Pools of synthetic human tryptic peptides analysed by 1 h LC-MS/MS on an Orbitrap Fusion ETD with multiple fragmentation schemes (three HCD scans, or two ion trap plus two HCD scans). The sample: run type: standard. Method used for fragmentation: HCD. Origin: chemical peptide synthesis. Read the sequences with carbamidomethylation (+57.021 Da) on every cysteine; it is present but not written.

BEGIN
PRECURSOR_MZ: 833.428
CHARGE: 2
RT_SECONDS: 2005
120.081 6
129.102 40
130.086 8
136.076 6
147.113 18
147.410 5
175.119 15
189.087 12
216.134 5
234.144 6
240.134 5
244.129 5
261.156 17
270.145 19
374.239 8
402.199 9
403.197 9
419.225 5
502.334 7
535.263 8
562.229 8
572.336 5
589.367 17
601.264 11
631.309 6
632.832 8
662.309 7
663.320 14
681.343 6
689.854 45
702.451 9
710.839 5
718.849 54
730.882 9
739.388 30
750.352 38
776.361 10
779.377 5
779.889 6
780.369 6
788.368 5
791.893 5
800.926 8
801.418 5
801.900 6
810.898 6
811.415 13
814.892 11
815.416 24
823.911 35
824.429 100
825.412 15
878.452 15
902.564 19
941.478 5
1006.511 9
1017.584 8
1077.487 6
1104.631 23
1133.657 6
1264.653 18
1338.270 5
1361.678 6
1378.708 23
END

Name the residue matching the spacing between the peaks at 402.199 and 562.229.
The peaks are 160.030 apart, matching cysteine (C) with carbamidomethylation with residue mass 160.031.

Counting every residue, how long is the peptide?
A total of 15 residues.

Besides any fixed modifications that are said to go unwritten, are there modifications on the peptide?
None to report.

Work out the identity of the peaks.
147.11 [y1], 261.16 [y2], 374.24 [y3], 502.33 [y4], 589.37 [y5], 702.45 [y6], 902.56 [y8], 1104.63 [y10], 1264.65 [y11], 632.83 [y11(2+)], 1378.71 [y12], 689.85 [y12(2+)], 739.39 [y13(2+)], 189.09 [b2], 402.20 [b4], 562.23 [b5], 1077.49 [b10], 129.10 [y1-H2O], 130.09 [y1-NH3], 244.13 [y2-NH3], 572.34 [y5-NH3], 1361.68 [y12-NH3], 681.34 [y12-NH3(2+)], 730.88 [y13-NH3(2+)], 270.15 [b3-H2O], 824.43 [p-H2O(2+)], 216.13 [internal SK]

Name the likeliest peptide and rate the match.
* STVNCSDSLLSKLNK - 99%